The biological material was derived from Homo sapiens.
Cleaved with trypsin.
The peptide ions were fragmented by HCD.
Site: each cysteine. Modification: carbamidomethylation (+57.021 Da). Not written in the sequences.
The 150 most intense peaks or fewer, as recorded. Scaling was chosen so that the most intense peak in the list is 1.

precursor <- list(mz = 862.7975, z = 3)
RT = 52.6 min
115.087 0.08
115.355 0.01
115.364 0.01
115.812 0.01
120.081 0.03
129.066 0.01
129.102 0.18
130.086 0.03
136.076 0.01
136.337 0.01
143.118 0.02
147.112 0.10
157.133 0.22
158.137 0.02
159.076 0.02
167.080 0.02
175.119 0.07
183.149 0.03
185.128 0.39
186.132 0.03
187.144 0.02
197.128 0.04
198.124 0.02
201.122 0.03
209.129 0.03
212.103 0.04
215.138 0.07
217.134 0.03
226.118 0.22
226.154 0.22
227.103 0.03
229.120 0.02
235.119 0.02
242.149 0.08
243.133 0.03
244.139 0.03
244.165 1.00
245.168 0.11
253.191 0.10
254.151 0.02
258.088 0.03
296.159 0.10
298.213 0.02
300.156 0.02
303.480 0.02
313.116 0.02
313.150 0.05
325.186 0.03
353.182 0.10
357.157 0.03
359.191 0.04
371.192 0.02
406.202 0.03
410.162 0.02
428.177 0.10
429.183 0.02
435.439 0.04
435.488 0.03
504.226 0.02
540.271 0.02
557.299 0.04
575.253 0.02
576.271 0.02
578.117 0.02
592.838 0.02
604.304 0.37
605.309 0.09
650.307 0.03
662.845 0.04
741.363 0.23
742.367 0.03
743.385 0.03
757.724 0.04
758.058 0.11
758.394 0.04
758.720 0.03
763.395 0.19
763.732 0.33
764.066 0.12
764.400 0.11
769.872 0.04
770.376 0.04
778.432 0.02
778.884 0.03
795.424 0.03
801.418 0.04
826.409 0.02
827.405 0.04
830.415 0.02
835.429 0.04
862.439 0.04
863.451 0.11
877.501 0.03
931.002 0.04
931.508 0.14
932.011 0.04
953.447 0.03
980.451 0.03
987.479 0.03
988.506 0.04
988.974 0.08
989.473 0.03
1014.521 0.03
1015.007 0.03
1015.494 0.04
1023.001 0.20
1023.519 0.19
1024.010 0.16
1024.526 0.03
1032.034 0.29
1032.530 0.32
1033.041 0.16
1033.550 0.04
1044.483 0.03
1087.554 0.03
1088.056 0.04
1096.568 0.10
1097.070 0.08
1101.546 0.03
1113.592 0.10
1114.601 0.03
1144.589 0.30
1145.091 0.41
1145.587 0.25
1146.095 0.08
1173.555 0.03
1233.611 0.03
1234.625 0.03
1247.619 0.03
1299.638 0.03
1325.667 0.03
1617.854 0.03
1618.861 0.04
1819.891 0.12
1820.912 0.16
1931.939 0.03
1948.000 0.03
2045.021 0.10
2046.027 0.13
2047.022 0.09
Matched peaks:
immonium F 120.08
y1-H2O 129.10
y1-NH3 130.09
y1 147.11
a2 157.13
a2 iso1 158.14
b2 185.13
b2 iso1 186.13
y2-H2O 226.15
y2 244.17
y2 iso1 245.17
b3 298.21
EVA internal 300.16
PQS internal 313.15
y3 359.19
PQSD internal 428.18
PQSD internal iso1 429.18
y21+++ 763.40
y21+++ iso1 763.73
y21+++ iso2 764.07
y21+++ iso3 764.40
y14++ 795.42
y17++ 931.00
y17++ iso1 931.51
y17++ iso2 932.01
y19-NH3++ 1023.52
y19++ 1032.03
y19++ iso1 1032.53
y19++ iso2 1033.04
y19++ iso3 1033.55
y20-NH3++ 1087.55
y20-NH3++ iso1 1088.06
y21++ 1144.59
y21++ iso1 1145.09
y21++ iso2 1145.59
y21++ iso3 1146.10
Proposed sequence: LALPQSDASLLSRDEVASLLFDPK with an M+1 precursor - probable, 90%
Mods: none
Chemical formula: C115H189N29O38
Monoisotopic mass: 2584.3748 Da
Matched intensity: 52%
Cleavages seen: 8 of 23
Protein match: HEAT repeat-containing protein 1 (HEATR1, Q9H583)
Organism: Homo sapiens
Order not shown by the fragments: L1-A2, P4-Q5, S6-D7, A8-L10, L11-F21